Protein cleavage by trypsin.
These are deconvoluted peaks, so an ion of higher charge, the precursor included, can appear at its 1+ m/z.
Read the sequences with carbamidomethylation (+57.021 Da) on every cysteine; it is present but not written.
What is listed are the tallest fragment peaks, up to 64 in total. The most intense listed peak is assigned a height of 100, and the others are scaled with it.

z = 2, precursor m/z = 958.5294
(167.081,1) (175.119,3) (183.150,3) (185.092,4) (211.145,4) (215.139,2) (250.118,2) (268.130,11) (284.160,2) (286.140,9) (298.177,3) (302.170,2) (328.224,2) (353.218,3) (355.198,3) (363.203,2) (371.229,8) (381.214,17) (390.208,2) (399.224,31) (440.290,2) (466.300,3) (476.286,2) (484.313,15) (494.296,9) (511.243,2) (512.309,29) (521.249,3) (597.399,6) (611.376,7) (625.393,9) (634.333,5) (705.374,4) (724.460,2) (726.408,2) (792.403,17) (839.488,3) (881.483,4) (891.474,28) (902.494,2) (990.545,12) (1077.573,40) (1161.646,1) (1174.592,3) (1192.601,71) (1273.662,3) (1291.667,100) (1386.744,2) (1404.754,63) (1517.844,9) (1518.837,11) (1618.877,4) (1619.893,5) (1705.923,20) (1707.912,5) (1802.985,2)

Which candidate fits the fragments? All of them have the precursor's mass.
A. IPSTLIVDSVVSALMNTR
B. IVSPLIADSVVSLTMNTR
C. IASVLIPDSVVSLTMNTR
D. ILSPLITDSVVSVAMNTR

IPSTLIVDSVVSALMNTR (A). For the b and y ions, the match counts are 23 for A, 4 for B, 7 for C and 4 for D.

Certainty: 99%
Peaks accounted for: 167.081 = int. PS-H2O; 175.119 = y1; 183.150 = a2; 185.092 = int. PS; 211.145 = b2; 215.139 = int. TL; 268.130 = int. PST-H2O; 284.160 = int. STL-H2O; 286.140 = int. PST; 298.177 = b3; 302.170 = int. STL; 328.224 = int. TLI; 371.229 = a4; 381.214 = b4-H2O; 390.208 = y3; 399.224 = b4; 484.313 = a5; 494.296 = b5-H2O; 512.309 = b5; 521.249 = y4; 597.399 = a6; 611.376 = int. PSTLIV; 625.393 = b6; 634.333 = y5; 705.374 = y6; 724.460 = b7; 792.403 = y7; 839.488 = b8; 891.474 = y8; 990.545 = y9; 1077.573 = y10; 1174.592 = y11-H2O; 1192.601 = y11; 1273.662 = y12-H2O; 1291.667 = y12; 1386.744 = y13-H2O; 1404.754 = y13; 1517.844 = y14; 1518.837 = y14 isotope; 1618.877 = y15; 1619.893 = y15 isotope; 1705.923 = y16; 1802.985 = y17